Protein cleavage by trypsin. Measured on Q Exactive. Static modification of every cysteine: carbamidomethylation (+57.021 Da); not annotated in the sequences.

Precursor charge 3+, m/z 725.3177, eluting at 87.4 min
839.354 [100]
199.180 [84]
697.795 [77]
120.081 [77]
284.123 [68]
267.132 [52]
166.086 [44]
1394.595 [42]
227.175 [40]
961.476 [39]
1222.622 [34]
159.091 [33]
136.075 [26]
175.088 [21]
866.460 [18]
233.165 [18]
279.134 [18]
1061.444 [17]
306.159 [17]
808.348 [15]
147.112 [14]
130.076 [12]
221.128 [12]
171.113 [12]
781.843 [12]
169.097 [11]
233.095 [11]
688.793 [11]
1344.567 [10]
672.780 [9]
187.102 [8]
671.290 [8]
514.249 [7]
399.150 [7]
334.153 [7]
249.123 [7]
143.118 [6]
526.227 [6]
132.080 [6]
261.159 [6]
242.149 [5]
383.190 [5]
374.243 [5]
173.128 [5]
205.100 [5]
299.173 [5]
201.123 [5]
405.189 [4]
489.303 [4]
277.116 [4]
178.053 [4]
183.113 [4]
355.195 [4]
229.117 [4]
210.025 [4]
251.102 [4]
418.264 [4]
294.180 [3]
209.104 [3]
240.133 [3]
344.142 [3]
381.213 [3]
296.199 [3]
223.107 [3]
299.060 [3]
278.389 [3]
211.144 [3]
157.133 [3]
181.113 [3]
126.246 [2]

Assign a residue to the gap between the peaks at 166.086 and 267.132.
The two peaks differ by 101.046; this matches threonine (T), residue mass 101.048.

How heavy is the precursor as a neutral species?
2172.931 Da [(m/z − 1.00728) × 3].

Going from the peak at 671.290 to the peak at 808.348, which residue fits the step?
The residue mass of histidine (H) is 137.059, which matches the gap of 137.058.

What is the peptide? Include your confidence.
FWAHEHWGLDDPADVMTF (firm)

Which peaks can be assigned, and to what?
166.086 [y1 +F]; 267.132 [y2 +T]; 334.153 [b2 +FW]; 405.189 [b3 +A]; 671.290 [b5 +HE]; 808.348 [b6 +H]; 526.227 [b8^2 +WG]; 1394.595 [b11 +LDD]; 697.795 [b11^2]; 781.843 [b13^2 +PA]; 839.354 [b14^2 +D]; 249.123 [y2-H2O]; 688.793 [b11-H2O^2]; 306.159 [a2]; 143.118 [int. GL-CO]; 169.097 [int. PA]; 171.113 [int. GL]; 201.123 [int. LD-CO]; 205.100 [int. MT-CO]; 209.104 [int. AH]; 229.117 [int. LD]; 233.095 [int. MT]; 284.123 [int. DPA]; 344.142 [int. LDD]; 383.190 [int. PADV]; 399.150 [int. DDPA]; 120.081 [imm F]; 159.091 [imm W]

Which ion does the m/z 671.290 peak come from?
Ion b5 is the peak at m/z 671.290: the first 5 residues (FWAHE), charge 1+.

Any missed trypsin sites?
Zero.

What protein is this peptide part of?
4-aminobutyrate aminotransferase, mitochondrial (Abat, P61922), residues 338 to 355.